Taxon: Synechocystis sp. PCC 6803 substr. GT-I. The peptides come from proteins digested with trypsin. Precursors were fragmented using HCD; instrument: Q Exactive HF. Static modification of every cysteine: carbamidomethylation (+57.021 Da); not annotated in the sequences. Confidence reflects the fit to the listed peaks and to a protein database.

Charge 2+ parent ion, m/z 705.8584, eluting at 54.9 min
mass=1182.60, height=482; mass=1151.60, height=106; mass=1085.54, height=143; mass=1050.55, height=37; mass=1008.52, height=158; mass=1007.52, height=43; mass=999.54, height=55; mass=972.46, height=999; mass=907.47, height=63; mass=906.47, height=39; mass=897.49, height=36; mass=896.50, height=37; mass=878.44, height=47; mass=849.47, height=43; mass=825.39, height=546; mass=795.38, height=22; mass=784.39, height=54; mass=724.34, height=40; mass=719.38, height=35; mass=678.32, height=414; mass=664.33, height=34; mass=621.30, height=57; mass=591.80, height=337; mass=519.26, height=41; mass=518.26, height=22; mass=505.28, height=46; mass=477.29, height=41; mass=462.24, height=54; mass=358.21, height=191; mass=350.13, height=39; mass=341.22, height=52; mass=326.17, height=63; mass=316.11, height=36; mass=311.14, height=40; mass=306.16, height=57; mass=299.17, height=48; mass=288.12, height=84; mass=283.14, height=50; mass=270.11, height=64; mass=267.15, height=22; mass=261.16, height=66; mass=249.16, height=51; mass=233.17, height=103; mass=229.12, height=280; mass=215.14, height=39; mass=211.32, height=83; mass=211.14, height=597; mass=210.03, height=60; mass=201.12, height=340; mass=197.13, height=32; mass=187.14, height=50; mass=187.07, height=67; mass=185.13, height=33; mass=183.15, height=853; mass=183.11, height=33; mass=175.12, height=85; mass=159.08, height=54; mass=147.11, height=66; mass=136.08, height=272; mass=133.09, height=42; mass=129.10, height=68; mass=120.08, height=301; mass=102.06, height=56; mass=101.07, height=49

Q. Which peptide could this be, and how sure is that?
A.
1) VEPIFFGSVERM - 99%

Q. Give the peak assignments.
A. 306.16 y2; 621.30 y5; 678.32 y6; 825.39 y7; 972.46 y8; 1085.54 y9; 1182.60 y10; 591.80 y10^2+; 229.12 b2; 326.17 b3; 201.12 a2; 183.15 int. PI-CO; 211.14 int. PI; 233.17 int. IF-CO; 261.16 int. IF; 358.21 int. PIF; 505.28 int. PIFF; 102.06 E immonium; 120.08 F immonium

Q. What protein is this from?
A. Ssl2781 protein (ssl2781, P73945), residues 71 to 82.

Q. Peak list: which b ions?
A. b2 and b3.

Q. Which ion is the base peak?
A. That peak, m/z 972.46, is y8: the last 8 residues (FFGSVERM), charge 1+.